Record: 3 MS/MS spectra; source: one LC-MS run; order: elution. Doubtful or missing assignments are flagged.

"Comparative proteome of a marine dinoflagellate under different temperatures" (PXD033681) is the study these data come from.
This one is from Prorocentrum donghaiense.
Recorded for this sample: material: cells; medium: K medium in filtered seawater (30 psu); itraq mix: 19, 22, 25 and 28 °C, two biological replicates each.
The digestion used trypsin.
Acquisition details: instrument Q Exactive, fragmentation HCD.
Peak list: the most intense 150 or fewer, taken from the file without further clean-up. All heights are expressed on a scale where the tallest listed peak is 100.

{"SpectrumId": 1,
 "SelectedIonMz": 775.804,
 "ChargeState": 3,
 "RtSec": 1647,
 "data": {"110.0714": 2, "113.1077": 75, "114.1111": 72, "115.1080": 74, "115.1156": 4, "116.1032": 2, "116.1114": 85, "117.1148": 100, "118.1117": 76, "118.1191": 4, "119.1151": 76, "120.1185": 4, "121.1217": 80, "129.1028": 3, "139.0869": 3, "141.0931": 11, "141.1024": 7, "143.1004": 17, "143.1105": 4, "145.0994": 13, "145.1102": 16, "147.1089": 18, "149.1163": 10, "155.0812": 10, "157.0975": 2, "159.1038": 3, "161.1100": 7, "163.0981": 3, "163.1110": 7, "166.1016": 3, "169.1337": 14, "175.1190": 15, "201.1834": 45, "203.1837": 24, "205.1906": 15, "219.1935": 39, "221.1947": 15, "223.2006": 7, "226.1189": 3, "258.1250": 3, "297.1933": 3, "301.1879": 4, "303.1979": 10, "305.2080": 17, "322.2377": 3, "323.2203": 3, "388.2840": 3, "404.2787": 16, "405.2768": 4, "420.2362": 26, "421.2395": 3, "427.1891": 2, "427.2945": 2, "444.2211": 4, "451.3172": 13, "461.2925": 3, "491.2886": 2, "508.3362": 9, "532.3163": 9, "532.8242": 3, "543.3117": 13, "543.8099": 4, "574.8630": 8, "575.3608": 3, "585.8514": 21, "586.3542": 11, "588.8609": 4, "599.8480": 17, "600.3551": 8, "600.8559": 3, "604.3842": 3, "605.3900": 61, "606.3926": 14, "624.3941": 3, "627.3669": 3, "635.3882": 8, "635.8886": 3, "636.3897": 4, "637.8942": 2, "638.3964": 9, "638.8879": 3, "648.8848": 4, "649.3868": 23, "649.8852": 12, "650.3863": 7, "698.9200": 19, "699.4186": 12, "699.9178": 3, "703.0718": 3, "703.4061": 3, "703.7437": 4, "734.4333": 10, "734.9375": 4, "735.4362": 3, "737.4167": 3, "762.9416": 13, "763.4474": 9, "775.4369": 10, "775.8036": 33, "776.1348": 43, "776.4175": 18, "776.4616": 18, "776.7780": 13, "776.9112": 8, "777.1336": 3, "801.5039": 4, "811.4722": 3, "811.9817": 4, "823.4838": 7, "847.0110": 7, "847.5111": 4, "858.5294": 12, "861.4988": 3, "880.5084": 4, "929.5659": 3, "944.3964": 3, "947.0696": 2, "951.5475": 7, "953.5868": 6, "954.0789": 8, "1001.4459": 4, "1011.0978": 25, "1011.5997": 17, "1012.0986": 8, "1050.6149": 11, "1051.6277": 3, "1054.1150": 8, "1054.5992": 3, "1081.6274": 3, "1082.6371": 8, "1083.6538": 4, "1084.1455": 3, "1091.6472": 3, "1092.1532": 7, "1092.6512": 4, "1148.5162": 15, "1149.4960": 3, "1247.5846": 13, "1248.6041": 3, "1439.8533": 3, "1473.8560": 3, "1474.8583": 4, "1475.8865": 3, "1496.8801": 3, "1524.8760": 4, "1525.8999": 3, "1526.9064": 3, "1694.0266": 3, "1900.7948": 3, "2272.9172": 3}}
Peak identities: nothing assigned
Interpretation: unassigned

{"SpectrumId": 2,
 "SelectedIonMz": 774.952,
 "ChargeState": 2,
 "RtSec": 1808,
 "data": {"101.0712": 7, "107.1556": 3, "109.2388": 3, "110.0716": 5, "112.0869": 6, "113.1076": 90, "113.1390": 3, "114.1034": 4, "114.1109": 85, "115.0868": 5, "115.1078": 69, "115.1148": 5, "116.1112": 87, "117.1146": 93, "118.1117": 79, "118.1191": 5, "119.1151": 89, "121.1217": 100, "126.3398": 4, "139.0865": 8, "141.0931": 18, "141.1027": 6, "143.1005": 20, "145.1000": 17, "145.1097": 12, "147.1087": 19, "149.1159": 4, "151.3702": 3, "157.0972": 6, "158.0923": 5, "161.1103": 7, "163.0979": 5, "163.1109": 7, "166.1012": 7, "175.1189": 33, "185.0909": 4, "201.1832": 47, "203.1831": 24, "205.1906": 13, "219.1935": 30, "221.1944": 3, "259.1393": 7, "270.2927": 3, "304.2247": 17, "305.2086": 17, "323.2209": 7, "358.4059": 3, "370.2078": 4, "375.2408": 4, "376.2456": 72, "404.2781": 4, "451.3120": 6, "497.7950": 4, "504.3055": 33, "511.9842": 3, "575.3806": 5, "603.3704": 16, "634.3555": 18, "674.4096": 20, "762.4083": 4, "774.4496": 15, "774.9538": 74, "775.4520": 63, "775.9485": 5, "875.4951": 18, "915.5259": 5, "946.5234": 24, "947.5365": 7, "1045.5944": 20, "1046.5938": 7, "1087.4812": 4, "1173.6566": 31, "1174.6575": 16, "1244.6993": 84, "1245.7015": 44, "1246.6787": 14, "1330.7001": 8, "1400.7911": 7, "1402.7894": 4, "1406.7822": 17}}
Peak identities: imm(Q) = 101.0712; imm(R-NH3) = 112.0869; reporter = 113.1076; reporter = 114.1034; reporter = 114.1109; reporter = 115.1078; reporter = 115.1148; reporter = 116.1112; reporter = 117.1146; reporter = 118.1117; reporter = 118.1191; reporter = 119.1151; reporter = 121.1217; y1-NH3 = 158.0923; y1 = 175.1189; y2-NH3 = 259.1393; intact tag = 305.2086; b1 = 376.2456; b2 = 504.3055; a3 = 575.3806; b3 = 603.3704; y6 = 634.3555; b4 = 674.4096; y7 = 762.4083; p^2 = 774.9538; p^2+i = 775.4520; p^2+2i = 775.9485; y8 = 875.4951; y9 = 946.5234; y10 = 1045.5944; y10+i = 1046.5938; y11 = 1173.6566; y11+i = 1174.6575
Interpretation: [+304.2054]-AQVALQSASLTR
Certainty: 99%
PTMs: an iTRAQ 8-plex tag on the N-terminus; Monoisotopic mass: 1547.8938 Da; Explained intensity: 69%; Specificity: one end was not made by the enzyme

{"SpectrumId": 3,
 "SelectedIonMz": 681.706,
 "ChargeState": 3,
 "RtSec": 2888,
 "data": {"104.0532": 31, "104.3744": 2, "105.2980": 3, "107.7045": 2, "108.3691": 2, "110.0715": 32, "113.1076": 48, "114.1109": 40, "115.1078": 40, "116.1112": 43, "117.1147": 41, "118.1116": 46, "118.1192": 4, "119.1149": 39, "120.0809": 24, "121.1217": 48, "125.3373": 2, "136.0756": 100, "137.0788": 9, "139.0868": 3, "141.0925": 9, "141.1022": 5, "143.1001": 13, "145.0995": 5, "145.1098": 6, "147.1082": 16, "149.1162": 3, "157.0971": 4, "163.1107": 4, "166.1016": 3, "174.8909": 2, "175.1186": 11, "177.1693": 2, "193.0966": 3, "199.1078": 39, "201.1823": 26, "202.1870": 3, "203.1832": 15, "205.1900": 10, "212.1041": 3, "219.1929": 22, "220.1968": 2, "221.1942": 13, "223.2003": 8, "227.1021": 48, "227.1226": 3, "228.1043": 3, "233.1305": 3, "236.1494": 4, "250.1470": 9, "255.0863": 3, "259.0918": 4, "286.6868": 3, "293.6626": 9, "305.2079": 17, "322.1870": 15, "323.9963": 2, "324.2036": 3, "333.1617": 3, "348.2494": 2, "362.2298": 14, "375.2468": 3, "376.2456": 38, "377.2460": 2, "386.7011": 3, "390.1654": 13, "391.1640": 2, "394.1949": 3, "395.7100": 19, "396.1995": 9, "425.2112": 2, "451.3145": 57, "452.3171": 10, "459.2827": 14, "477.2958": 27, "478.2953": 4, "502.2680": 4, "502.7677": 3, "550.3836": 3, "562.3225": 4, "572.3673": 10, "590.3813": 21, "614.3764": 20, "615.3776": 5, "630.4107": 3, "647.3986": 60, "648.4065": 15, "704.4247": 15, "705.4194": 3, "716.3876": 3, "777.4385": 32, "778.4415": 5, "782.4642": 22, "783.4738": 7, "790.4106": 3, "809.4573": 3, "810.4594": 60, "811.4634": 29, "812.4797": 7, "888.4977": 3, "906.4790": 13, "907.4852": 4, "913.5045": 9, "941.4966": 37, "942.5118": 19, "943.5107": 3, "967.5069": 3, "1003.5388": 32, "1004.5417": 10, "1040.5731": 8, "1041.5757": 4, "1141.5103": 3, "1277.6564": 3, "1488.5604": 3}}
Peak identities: imm(M) = 104.0532; reporter = 113.1076; reporter = 114.1109; reporter = 115.1078; reporter = 116.1112; reporter = 117.1147; reporter = 118.1116; reporter = 118.1192; reporter = 119.1149; reporter = 121.1217; imm(Y) = 136.0756; imm(Y)+i = 137.0788; internal PE-CO = 199.1078; internal PE = 227.1021; internal PE+i = 228.1043; intact tag = 305.2079; a1 = 348.2494; b1 = 376.2456; b1+i = 377.2460; internal PEY = 390.1654; y1 = 451.3145; y1+i = 452.3171; b2-H2O = 459.2827; b2 = 477.2958; b2+i = 478.2953; y5^2 = 502.2680; y5^2+i = 502.7677; b3-H2O = 572.3673; b3 = 590.3813; y2 = 614.3764; y2+i = 615.3776; b4 = 647.3986; b4+i = 648.4065; y3 = 777.4385; y3+i = 778.4415; a5 = 782.4642; a5+i = 783.4738; b5 = 810.4594; b5+i = 811.4634; y4 = 906.4790; y4+i = 907.4852; a6 = 913.5045; b6 = 941.4966; y5 = 1003.5388; y5+i = 1004.5417; b7 = 1040.5731; b7+i = 1041.5757
Interpretation: [+304.2054]-ATIGYMVPEYYK[+304.2054]
Certainty: 99%
PTMs: an iTRAQ 8-plex tag on the N-terminus and an iTRAQ 8-plex tag on K12; Monoisotopic mass: 2042.1008 Da; Explained intensity: 72%; Specificity: one end was not made by the enzyme